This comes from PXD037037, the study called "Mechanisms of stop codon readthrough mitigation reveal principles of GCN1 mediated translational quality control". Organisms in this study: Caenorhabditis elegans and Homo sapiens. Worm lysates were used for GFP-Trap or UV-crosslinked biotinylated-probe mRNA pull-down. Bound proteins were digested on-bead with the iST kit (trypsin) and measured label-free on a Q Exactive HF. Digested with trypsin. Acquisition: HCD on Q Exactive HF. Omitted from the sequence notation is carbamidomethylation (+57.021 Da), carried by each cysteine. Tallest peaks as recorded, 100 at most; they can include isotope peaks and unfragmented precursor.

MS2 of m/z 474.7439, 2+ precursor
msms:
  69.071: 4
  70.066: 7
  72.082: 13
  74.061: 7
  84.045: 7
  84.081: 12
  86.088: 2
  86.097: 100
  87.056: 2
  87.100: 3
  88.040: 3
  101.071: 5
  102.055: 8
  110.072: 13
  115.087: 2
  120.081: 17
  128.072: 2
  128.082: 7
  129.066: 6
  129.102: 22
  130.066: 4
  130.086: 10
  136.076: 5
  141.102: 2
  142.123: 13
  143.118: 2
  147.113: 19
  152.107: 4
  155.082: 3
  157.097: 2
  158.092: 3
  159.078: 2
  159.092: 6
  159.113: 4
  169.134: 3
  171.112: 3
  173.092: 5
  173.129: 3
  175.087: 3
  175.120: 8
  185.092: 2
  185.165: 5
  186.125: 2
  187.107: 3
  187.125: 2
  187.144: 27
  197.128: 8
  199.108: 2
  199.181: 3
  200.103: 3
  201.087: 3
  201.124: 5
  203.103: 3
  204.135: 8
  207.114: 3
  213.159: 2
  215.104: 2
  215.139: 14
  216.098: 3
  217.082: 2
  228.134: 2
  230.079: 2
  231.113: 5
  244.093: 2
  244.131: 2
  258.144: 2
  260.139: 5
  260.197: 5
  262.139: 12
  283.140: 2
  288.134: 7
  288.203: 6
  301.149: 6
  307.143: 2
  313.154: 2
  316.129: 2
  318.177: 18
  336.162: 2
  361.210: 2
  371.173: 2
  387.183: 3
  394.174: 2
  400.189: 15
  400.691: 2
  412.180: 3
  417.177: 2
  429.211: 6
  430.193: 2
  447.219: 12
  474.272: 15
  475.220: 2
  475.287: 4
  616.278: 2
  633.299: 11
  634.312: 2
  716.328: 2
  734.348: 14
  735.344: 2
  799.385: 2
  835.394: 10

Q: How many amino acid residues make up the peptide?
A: 8 residues in total.

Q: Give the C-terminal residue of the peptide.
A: K, lysine.

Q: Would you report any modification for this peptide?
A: No reportable modification.

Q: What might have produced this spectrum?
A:
  ITTWENGK: 99%

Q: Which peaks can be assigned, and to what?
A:
  86.097 imm L/I
  187.144 a2
  129.102 y1-H2O
  147.113 y1
  318.177 y3
  734.348 y6
  215.139 b2
  84.081 imm K-NH3
  447.219 y4
  633.299 y5
  130.086 y1-NH3
  835.394 y7
  102.055 imm E
  197.128 b2-H2O
  204.135 y2
  288.134 int(TW)
  84.045 imm E-H2O
  74.061 imm T
  429.211 y4-H2O
  159.092 imm W
  301.149 y3-NH3
  260.139 int(TW-CO)
  187.107 y2-NH3
  87.100 imm L/I 13C
  203.103 int(TT)
  216.098 int(EN-CO)
  185.092 int(TT-H2O)
  87.056 imm N
  186.125 y2-H2O
  244.093 int(EN)
  316.129 int(WE)
  616.278 y5-NH3
  430.193 y4-NH3
  417.177 int(TWE)
  735.344 y6 13C

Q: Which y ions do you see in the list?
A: y1, y2, y3, y4, y5, y6 and y7.

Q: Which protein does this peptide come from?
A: ATP synthase subunit epsilon, mitochondrial (hpo-18, O16298, Caenorhabditis elegans), residues 44 to 51.

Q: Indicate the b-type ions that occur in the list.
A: b2.